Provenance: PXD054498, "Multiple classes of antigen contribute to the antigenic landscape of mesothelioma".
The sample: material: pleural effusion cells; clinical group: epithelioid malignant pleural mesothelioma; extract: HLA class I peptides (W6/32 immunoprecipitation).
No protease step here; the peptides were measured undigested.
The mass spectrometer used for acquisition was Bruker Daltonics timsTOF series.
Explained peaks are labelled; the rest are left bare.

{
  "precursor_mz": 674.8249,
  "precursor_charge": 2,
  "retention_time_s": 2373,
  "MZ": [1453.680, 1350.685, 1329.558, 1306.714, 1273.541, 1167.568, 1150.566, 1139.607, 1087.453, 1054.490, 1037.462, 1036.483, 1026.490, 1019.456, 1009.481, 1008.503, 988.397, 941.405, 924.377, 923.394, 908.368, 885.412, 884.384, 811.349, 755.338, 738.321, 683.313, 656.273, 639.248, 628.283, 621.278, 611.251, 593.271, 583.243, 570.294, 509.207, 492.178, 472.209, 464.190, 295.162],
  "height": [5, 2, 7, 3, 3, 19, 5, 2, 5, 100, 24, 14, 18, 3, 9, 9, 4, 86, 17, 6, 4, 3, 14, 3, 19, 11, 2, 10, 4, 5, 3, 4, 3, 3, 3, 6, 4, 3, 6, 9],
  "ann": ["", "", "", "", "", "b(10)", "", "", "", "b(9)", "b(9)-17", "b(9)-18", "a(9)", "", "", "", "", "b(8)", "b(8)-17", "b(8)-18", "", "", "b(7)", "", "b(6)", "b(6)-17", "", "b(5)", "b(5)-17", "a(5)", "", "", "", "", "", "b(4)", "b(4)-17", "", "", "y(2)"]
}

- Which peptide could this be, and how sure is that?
  QENHFVEGLLY (99%)

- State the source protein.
  Delta(24)-sterol reductase (DHCR24, Q15392), residues 262 to 272.

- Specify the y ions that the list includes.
  y2.

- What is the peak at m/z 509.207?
  The signal at m/z 509.207 is annotated b(4): the first 4 residues (QENH), charge 1+.